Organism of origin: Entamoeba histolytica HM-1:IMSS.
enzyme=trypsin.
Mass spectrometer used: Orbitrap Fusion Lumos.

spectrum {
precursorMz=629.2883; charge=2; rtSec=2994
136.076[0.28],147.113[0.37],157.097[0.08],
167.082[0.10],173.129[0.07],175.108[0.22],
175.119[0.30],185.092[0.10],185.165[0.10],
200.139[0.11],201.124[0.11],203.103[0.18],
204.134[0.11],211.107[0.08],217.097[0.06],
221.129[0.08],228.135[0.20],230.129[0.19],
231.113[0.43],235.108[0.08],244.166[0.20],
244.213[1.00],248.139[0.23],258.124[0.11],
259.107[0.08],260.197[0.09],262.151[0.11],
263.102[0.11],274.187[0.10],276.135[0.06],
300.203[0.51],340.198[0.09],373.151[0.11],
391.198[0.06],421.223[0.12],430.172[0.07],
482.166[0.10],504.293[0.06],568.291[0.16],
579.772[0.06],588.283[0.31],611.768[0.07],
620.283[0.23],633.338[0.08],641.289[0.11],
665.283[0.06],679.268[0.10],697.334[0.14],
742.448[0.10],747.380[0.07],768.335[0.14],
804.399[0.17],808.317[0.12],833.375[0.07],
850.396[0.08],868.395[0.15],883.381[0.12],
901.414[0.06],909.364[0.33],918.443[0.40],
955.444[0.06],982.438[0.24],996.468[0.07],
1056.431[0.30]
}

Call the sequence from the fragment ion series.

Precursor: m/z 629.2883; charge: 2+; neutral mass: 1256.562 Da.

Start at 19.018 (water plus a proton) and follow the y series from the C-terminus:
y1 175.119: +156.101 = R
y2 274.187: +99.068 = V
y3 421.223: +147.036 = M(+15.99)
y4 568.291: +147.068 = F
y5 697.334: +129.043 = E
y7 868.395: +171.061 = maybe G + N; order not shown
y8 982.438: +114.043 = N
The whole peptide (MH+) lies 275.13 above the last y ion, matching maybe F + Q, or K + M(+15.99); order not shown

The steps fix [gap 275.13]N[gap 171.061]EFM[Oxidation]VR, where a mass stands for residues that they leave open.

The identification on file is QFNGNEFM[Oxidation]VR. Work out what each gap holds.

QF weighs 275.127, for the gap of 275.13.
GN weighs 171.064, for the gap of 171.061.
Calculated mass 1256.561 Da; observed 1256.562 Da.

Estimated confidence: secure
Explained peaks: y1 175.119 | a2 248.139 | b2-H2O 258.124 | b2-NH3 259.107 | y2 274.187 | b2 276.135 | b3-NH3 373.151 | y3 421.223 | b4-NH3 430.172 | y4-CH4SO 504.293 | y4 568.291 | precursor-H2O++ 620.283 | y5-CH4SO 633.338 | y5 697.334 | y6-CH4SO 747.380 | y7-CH4SO 804.399 | y7 868.395 | y8-CH4SO 918.443 | y8 982.438